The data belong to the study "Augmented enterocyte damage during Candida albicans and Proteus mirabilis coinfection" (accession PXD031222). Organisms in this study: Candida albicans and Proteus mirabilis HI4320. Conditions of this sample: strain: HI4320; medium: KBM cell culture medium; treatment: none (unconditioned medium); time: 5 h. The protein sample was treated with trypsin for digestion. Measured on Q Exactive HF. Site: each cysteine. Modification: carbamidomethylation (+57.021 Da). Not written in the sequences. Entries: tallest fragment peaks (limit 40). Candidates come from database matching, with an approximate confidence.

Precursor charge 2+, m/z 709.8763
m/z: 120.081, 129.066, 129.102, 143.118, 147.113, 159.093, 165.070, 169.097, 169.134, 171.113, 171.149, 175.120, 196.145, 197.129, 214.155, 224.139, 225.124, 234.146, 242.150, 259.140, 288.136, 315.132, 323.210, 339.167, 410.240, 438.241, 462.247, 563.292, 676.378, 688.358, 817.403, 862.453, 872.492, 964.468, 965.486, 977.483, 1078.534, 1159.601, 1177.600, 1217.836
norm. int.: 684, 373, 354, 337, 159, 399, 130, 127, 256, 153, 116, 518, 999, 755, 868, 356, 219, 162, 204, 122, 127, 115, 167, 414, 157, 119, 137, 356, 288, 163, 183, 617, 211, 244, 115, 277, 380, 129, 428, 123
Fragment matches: 175.120 -> y1, 462.247 -> y3, 563.292 -> y4, 676.378 -> y5, 862.453 -> y6, 977.483 -> y7, 1078.534 -> y8, 1177.600 -> y9, 242.150 -> b2, 259.140 -> y2-NH3, 1159.601 -> y9-H2O, 224.139 -> b2-H2O, 225.124 -> b2-NH3, 323.210 -> b3-H2O, 214.155 -> a2, 288.136 -> int. TW, 159.093 -> W immonium
Best hit: QIVTDWITWTR
Chance of being right: 99%
Not ruled out: none close
Modified residues: none
Chemical formula: C66H99N17O18
Calculated monoisotopic mass: 1417.7354 Da
Mass error: +1.9 ppm
Intensity explained: 46%
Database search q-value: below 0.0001
Species: Proteus mirabilis
Neutral mass: 1417.738 Da